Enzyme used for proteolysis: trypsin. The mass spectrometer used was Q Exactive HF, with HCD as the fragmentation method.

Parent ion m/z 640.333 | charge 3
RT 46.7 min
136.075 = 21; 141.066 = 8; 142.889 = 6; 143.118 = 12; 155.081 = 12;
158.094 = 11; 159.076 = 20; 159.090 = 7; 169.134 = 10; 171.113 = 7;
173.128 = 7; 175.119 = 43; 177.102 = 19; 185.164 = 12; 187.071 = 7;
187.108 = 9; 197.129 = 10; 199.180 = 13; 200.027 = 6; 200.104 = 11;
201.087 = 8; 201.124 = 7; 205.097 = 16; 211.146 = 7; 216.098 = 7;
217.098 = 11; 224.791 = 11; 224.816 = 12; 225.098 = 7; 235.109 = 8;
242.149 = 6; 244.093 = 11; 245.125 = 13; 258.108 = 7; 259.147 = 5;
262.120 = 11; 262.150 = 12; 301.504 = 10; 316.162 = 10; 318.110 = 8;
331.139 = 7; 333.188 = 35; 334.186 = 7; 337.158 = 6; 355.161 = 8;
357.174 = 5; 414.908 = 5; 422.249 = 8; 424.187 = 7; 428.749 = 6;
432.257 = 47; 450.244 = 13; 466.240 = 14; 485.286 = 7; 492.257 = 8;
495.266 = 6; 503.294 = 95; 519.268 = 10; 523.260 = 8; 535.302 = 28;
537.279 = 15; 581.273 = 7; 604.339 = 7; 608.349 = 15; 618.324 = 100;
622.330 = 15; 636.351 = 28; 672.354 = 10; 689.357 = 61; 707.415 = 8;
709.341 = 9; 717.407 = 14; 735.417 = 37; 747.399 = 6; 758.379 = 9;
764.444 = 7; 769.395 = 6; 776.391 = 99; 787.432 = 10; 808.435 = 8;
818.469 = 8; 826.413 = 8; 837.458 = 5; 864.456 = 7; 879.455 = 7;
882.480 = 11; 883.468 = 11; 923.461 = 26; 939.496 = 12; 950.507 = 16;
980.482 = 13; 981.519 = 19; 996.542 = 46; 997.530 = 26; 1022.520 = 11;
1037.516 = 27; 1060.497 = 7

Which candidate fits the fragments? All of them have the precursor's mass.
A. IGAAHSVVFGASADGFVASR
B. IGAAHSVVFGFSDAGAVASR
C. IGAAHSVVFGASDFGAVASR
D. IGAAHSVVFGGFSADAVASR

Which one? D, IGAAHSVVFGGFSADAVASR. Matched b and y ions: 14 for A, 15 for B, 15 for C and 19 for D.

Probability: 0.99
Peaks accounted for:
  141.066 internal SA-H2O
  143.118 a2
  158.094 y1-NH3
  159.076 internal SA
  171.113 b2
  175.119 y1
  177.102 internal FG-CO
  187.071 internal AD
  187.108 internal SV
  200.104 internal GAA
  205.097 internal FG
  217.098 internal FS-H2O
  225.098 internal HS
  235.109 internal FS
  242.149 b3
  245.125 y2-NH3
  258.108 internal ADA
  262.120 internal FGG
  262.150 y2
  316.162 y3-NH3
  333.188 y3
  422.249 a5
  432.257 y4
  450.244 b5
  485.286 y5-H2O
  503.294 y5
  519.268 b6-H2O
  537.279 b6
  608.349 a7
  618.324 y6
  636.351 b7
  689.357 y7
  717.407 b8-H2O
  735.417 b8
  758.379 y8-H2O
  776.391 y8
  882.480 b9
  923.461 y9
  939.496 b10
  980.482 y10
  1037.516 y11